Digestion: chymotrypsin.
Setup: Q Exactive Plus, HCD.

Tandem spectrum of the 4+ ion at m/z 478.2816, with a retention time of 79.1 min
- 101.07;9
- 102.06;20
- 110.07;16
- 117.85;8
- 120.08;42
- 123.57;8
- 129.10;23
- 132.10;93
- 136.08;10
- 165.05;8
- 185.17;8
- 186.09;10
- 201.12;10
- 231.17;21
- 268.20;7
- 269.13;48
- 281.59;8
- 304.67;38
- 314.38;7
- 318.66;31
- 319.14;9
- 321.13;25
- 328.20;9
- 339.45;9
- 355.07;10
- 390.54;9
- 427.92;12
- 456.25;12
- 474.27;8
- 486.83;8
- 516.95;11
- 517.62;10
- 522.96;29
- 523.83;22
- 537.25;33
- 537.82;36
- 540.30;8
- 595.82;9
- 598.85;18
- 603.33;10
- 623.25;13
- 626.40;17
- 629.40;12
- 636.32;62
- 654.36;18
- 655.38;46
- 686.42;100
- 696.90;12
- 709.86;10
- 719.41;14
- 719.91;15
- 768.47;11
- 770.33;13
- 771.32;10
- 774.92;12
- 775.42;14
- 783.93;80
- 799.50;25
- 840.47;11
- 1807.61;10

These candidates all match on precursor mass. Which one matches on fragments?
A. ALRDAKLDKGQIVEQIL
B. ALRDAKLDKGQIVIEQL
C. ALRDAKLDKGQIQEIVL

Best fit: C
Ion types: b and y; matched: 6 for A, 6 for B and 11 for C.

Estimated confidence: almost certain, 99%
Fragment annotation: 101.07 immonium Q, 102.06 immonium E, 132.10 y1, 231.17 y2, 328.20 b6(2+), 456.25 b4, 522.96 b14(3+), 598.85 b11(2+), 655.38 b6, 719.41 b13(2+), 719.91 b13(2+)+i, 768.47 b7, 774.92 b14-18(2+), 775.42 b14-17(2+), 783.93 b14(2+), 840.47 b15(2+)